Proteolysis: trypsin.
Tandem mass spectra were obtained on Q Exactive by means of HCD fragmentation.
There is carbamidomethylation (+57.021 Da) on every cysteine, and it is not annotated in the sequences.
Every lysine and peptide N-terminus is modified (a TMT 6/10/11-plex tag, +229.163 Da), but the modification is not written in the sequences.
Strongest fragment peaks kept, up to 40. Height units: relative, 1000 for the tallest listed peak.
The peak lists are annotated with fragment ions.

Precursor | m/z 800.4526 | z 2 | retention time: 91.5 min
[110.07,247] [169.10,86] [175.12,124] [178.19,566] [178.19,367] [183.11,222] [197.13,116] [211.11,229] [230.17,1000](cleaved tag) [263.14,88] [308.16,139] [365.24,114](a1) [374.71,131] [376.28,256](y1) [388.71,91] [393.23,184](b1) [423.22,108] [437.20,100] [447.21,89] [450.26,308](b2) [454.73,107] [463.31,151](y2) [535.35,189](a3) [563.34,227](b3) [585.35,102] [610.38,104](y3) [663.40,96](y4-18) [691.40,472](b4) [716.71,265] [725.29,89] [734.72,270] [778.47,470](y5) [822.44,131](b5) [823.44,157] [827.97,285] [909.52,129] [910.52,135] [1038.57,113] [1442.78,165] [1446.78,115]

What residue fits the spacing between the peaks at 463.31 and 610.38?
A residue mass of 147.07, that of phenylalanine (F), matches the observed gap of 147.07.

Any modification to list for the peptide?
No, none to report.

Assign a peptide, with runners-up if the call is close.
YGIQMPAFSK (confidence 0.99)

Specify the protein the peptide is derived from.
Ras GTPase-activating-like protein IQGAP1 (IQGAP1, P46940), residues 192 to 201.

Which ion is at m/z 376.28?
At m/z 376.28 the ion is y1, which denotes the last residue (K), charge 1+.